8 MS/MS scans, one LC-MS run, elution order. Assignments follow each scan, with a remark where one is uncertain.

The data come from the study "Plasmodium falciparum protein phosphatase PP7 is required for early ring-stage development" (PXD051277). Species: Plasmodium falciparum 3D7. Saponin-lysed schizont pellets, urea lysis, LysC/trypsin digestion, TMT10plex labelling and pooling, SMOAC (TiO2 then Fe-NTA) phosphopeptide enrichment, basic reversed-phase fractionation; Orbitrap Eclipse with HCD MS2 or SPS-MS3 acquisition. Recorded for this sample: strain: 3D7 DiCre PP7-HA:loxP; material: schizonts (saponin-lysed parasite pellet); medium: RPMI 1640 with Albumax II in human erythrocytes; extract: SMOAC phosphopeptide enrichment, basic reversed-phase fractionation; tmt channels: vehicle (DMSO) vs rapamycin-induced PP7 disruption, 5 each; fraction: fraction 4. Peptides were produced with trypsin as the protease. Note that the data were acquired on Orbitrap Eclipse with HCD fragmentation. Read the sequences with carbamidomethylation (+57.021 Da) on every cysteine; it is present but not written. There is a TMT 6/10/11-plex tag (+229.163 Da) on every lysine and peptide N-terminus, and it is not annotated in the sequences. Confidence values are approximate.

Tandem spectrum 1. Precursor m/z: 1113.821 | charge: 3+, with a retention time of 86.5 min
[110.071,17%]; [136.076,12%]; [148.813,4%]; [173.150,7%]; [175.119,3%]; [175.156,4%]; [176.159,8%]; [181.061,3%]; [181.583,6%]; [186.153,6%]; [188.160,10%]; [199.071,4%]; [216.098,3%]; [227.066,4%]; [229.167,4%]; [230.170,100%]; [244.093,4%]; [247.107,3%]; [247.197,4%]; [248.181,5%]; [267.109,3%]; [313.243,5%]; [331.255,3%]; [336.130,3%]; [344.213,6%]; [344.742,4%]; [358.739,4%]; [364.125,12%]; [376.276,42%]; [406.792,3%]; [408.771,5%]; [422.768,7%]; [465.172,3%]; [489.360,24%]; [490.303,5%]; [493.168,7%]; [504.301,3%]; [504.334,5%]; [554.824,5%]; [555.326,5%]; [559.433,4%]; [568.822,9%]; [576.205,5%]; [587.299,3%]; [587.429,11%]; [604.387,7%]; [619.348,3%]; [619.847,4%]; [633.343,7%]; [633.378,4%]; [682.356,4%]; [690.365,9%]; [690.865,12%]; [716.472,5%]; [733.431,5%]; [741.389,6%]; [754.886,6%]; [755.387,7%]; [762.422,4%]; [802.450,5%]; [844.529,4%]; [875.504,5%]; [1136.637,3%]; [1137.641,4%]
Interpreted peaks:
376.28: y(1)+
489.36: y(2)+
604.39: y(3)+
733.43: y(4)+
587.43: b(1)+
716.47: b(2)+
358.74: b(2)++
844.53: b(3)+
422.77: b(3)++
504.30: b(4)++
1136.64: b(5)+
568.82: b(5)++
633.34: b(6)++
690.37: b(7)++
754.89: b(8)++
802.45: y(5)-H3PO4+
559.43: a(1)+
136.08: immonium Y
230.17: cleaved tag
690.87: b(7)++ 13C
755.39: b(8)++ 13C
1137.64: b(5)+ 13C
Peptide: KEQYEENEYEDDQS(ph)NS(ph)EDLK, toss-up, 60%; or KEQYEENEY(ph)EDDQSNS(ph)EDLK, long shot, 35%; or KEQYEENEY(ph)EDDQS(ph)NSEDLK, long shot, 5%
Observed mass: 3338.441 Da

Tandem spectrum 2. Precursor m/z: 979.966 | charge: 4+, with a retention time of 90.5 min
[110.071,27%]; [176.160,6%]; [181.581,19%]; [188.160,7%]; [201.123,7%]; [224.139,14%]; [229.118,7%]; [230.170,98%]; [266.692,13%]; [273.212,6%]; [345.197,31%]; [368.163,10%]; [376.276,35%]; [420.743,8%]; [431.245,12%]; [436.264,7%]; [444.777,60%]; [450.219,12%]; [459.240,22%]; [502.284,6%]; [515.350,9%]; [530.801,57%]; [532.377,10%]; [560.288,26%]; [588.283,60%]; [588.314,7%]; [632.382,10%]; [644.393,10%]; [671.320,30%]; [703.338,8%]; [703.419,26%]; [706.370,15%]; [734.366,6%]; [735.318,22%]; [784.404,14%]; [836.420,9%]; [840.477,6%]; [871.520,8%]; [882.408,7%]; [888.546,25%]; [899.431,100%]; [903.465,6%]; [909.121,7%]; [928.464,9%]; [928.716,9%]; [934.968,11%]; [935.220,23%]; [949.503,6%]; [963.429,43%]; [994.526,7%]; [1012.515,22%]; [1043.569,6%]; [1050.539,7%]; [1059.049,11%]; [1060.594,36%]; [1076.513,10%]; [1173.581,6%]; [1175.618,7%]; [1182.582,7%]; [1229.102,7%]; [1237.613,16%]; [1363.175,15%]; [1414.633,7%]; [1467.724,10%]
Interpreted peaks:
376.28: y(1)+
532.38: y(2)+
266.69: y(2)++
888.55: y(5)+
444.78: y(5)++
1060.59: y(7)+
530.80: y(7)++
1175.62: y(8)+
588.31: y(8)++
1467.72: y(10)+
734.37: y(10)++
994.53: y(12)++
1059.05: y(13)++
706.37: y(13)+++
1173.58: y(15)++
1237.61: y(17)++
345.20: b(1)+
459.24: b(2)+
588.28: b(3)+
735.32: b(4)+
963.43: b(6)+
1076.51: b(7)+
515.35: y(2)-NH3+
644.39: y(3)-NH3+
871.52: y(5)-NH3+
436.26: y(5)-NH3++
1043.57: y(7)-NH3+
1050.54: y(13)-NH3++
1229.10: y(17)-NH3++
671.32: b(4)-CH4SO+
784.40: b(5)-CH4SO+
899.43: b(6)-CH4SO+
1012.52: b(7)-CH4SO+
431.25: a(2)+
560.29: a(3)+
201.12: internal LD-CO
229.12: internal LD
230.17: cleaved tag
Peptide: DNEM(ox)LDITS(ph)VGANDEYKYEDGDNLERK, toss-up, 60%; or DNEM(ox)LDIT(ph)SVGANDEYKYEDGDNLERK, toss-up, 40%
Observed mass: 3915.835 Da

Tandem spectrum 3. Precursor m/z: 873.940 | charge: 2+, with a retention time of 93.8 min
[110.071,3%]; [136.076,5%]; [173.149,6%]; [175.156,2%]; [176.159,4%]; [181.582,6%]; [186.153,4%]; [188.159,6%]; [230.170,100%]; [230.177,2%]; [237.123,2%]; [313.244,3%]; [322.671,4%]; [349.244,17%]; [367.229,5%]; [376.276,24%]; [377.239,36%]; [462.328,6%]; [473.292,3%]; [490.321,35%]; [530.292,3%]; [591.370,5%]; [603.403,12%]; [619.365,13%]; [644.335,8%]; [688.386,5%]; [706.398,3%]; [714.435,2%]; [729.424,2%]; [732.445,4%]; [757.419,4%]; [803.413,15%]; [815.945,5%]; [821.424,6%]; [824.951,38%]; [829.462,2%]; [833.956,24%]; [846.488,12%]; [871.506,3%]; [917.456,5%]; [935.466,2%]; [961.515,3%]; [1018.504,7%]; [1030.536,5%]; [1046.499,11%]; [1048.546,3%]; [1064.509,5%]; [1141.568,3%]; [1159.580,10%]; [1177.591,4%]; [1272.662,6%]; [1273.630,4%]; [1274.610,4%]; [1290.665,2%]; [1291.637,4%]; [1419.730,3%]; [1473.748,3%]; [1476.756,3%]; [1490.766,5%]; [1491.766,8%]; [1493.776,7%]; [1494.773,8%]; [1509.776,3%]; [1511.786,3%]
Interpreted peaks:
376.28: y(1)+
603.40: y(3)+
732.45: y(4)+
846.49: y(5)+
961.52: y(6)+
377.24: b(1)+
490.32: b(2)+
619.37: b(3)+
473.29: y(2)-NH3+
714.44: y(4)-H2O+
829.46: y(5)-NH3+
1030.54: y(7)-H3PO4+
1272.66: y(9)-H3PO4+
688.39: b(4)-H3PO4+
803.41: b(5)-H3PO4+
917.46: b(6)-H3PO4+
1046.50: b(7)-H3PO4+
1159.58: b(8)-H3PO4+
1273.63: b(9)-H3PO4+
349.24: a(1)+
462.33: a(2)+
591.37: a(3)+
824.95: prec-H3PO4++
230.17: cleaved tag
Peptide: FLES(ph)DNEINK, near certain, 99%
Modified residues: phosphorylation on S4
Formula: C68[13C]8H122N15[15N]2O27P
Observed mass: 1745.865 Da
Order not fixed by the main ion series: I8-N9

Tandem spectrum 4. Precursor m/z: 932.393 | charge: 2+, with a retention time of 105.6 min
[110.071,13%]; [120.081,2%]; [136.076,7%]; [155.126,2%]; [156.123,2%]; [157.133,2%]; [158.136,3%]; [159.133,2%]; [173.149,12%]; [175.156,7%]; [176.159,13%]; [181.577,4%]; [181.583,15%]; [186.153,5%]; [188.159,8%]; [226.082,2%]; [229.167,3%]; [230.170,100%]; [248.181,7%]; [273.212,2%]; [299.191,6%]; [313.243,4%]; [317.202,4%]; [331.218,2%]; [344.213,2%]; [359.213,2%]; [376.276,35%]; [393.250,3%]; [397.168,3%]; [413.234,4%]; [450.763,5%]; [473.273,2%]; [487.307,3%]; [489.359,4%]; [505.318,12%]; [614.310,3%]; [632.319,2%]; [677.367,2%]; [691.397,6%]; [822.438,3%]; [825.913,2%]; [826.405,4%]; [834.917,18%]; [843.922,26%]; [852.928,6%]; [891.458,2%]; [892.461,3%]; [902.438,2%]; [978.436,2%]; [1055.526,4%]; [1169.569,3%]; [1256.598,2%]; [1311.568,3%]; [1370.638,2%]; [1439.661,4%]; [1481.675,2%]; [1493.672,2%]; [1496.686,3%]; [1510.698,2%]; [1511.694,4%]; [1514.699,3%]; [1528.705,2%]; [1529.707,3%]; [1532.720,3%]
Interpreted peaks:
376.28: y(1)+
505.32: y(2)+
691.40: y(3)+
822.44: y(4)+
317.20: b(1)+
632.32: b(4)+
487.31: y(2)-H2O+
891.46: y(5)-H3PO4+
413.23: b(2)-H2O+
614.31: b(4)-H2O+
136.08: immonium Y
230.17: cleaved tag
Peptide: SNSNY(ph)S(ph)MWEK, likely, 65%; or S(ph)NSNYS(ph)MWEK, long shot, 20%; or SNS(ph)NYS(ph)MWEK, long shot, 5%
Observed mass: 1862.771 Da

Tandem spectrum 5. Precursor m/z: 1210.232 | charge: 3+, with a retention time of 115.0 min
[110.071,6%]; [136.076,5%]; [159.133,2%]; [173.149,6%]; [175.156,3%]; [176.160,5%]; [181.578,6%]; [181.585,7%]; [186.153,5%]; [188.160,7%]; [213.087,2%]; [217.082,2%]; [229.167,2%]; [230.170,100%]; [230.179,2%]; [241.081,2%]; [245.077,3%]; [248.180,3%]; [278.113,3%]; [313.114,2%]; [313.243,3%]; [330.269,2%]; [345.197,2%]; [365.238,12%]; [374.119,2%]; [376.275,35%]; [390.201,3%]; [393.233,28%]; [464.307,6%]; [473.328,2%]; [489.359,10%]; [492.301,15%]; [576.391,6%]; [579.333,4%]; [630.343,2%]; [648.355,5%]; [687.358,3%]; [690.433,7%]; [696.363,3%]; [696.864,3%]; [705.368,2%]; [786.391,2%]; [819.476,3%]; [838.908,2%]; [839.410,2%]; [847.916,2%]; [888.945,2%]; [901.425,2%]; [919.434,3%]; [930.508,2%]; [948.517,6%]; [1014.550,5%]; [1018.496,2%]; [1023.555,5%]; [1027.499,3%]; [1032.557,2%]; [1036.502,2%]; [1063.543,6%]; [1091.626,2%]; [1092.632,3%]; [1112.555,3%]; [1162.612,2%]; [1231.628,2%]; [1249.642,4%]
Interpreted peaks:
376.28: y(1)+
489.36: y(2)+
576.39: y(3)+
690.43: y(4)+
819.48: y(5)+
948.52: y(6)+
1063.54: y(7)+
1162.61: y(8)+
1249.64: y(9)+
393.23: b(1)+
492.30: b(2)+
579.33: b(3)+
930.51: y(6)-H2O+
1231.63: y(9)-H2O+
648.36: b(4)-H3PO4+
705.37: b(9)-H3PO4++
365.24: a(1)+
464.31: a(2)+
217.08: internal ES
245.08: internal DE
278.11: internal YN
374.12: internal DEE
136.08: immonium Y
230.17: cleaved tag
Peptide: YVSS(ph)SSDKDESS(ph)VYNISVDEENSLK, long shot, 20%; or YVSS(ph)SSDKDES(ph)SVYNISVDEENSLK, long shot, 15%; or YVSS(ph)SSDKDESSVY(ph)NISVDEENSLK, long shot, 15%; or YVSSSS(ph)DKDESS(ph)VYNISVDEENSLK, long shot, 10%
Observed mass: 3627.674 Da

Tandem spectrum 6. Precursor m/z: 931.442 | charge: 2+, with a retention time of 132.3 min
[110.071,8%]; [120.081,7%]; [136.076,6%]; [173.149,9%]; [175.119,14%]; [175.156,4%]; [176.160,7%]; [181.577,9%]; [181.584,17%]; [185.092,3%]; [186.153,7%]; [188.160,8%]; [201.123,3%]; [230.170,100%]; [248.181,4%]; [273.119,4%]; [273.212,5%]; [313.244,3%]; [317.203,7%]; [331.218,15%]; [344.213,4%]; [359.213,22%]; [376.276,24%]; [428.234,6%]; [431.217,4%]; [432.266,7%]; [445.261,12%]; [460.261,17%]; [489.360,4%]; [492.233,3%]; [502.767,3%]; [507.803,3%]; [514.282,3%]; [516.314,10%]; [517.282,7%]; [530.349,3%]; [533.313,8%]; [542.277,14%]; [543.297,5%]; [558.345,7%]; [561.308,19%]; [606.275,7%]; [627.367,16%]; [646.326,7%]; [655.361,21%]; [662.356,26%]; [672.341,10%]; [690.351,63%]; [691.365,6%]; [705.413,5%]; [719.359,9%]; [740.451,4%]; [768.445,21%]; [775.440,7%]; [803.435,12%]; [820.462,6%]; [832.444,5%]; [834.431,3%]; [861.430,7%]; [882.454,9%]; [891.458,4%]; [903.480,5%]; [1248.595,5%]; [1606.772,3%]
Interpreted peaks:
175.12: y(1)+
516.31: y(4)+
861.43: y(7)+
431.22: y(7)++
317.20: b(1)+
445.26: b(2)+
558.35: b(3)+
705.41: b(4)+
273.12: y(2)-NH3+
428.23: b(2)-NH3+
903.48: b(6)-H3PO4+
1248.60: b(9)-H3PO4+
530.35: a(3)+
882.45: prec-H3PO4++
120.08: immonium F
230.17: cleaved tag
Peptide: SQLFT(ph)DTEDLLDR, near certain, 99%
Modified residues: phosphorylation on T5
Formula: C74[13C]4H126N18[15N]O31P
Observed mass: 1860.869 Da
Order not fixed by the main ion series: T5-D6, T7-D9, L10-D12

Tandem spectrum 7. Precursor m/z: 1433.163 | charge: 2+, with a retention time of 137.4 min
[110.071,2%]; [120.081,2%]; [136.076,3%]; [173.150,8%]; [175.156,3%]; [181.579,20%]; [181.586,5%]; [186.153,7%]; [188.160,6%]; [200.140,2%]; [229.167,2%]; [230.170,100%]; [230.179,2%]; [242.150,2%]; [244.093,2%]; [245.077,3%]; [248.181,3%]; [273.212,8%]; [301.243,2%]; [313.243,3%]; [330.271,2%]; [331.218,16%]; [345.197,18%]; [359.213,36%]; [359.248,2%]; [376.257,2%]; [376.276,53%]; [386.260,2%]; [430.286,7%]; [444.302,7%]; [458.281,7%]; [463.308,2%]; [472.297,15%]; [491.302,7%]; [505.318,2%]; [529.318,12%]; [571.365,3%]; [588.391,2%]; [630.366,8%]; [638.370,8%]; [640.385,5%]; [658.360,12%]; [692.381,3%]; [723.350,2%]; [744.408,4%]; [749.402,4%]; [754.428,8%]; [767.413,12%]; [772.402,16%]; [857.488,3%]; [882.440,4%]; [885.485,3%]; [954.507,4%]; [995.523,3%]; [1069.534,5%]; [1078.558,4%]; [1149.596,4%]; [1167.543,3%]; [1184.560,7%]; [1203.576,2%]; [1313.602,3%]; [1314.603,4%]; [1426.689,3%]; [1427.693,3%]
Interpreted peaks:
376.28: y(1)+
491.30: y(2)+
638.37: y(3)+
767.41: y(4)+
882.44: y(5)+
995.52: y(6)+
359.21: b(1)+
472.30: b(2)+
529.32: b(3)+
658.36: b(4)+
772.40: b(5)+
885.49: b(6)+
359.25: y(1)-NH3+
749.40: y(4)-H2O+
1078.56: y(7)-CH4SO+
1149.60: y(8)-CH4SO+
954.51: b(7)-H3PO4+
1069.53: b(8)-H3PO4+
1184.56: b(9)-H3PO4+
1313.60: b(10)-H3PO4+
1426.69: b(11)-H3PO4+
331.22: a(1)+
444.30: a(2)+
630.37: a(4)+
744.41: a(5)+
857.49: a(6)+
242.15: internal LQ
244.09: internal EN
245.08: internal DE
120.08: immonium F
230.17: cleaved tag
1314.60: b(10)-H3PO4+ 13C
1427.69: b(11)-H3PO4+ 13C
Peptide: ELGENLS(ph)DDELQAM(ox)IDEFDK, near certain, 99%
Modified residues: phosphorylation on S7 and oxidation on M14
Formula: C113[13C]8H192N25[15N]2O48PS
Observed mass: 2864.311 Da
Order not fixed by the main ion series: S7-M14

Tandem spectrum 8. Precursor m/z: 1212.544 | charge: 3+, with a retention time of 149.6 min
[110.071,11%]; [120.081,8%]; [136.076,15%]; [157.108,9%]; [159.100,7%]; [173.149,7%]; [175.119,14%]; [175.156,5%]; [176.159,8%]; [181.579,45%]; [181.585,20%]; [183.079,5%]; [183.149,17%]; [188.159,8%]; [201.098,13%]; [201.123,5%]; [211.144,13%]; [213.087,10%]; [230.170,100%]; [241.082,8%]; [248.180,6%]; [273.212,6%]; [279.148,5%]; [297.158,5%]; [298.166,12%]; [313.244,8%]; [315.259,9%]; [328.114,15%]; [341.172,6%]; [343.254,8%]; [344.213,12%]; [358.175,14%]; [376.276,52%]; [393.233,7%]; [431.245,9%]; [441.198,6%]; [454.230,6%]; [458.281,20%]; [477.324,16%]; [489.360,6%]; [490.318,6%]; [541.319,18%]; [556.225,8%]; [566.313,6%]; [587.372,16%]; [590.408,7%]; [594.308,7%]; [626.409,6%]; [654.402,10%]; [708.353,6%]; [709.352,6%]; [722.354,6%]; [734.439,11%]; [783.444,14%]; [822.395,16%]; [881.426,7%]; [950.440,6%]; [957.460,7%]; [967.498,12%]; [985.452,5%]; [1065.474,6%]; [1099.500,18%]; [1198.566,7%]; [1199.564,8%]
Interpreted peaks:
376.28: y(1)+
477.32: y(2)+
590.41: y(3)+
344.21: b(1)+
431.25: b(2)+
594.31: b(3)+
708.35: b(4)+
822.40: b(5)+
985.45: b(6)+
1099.50: b(7)+
1198.57: b(8)+
1065.47: y(16)-H3PO4++
566.31: a(3)+
957.46: a(6)+
328.11: internal PDD
441.20: internal PDDL
556.23: internal PDDLD
120.08: immonium F
136.08: immonium Y
230.17: cleaved tag
1199.56: b(8)+ 13C
Peptide: NSYNNYNVPIFPDDLDQT(ph)S(ph)EDNTITK, long shot, 35%; or NSYNNYNVPIFPDDLDQTS(ph)EDNT(ph)ITK, long shot, 35%; or NSYNNYNVPIFPDDLDQT(ph)SEDNT(ph)ITK, long shot, 20%
Observed mass: 3634.610 Da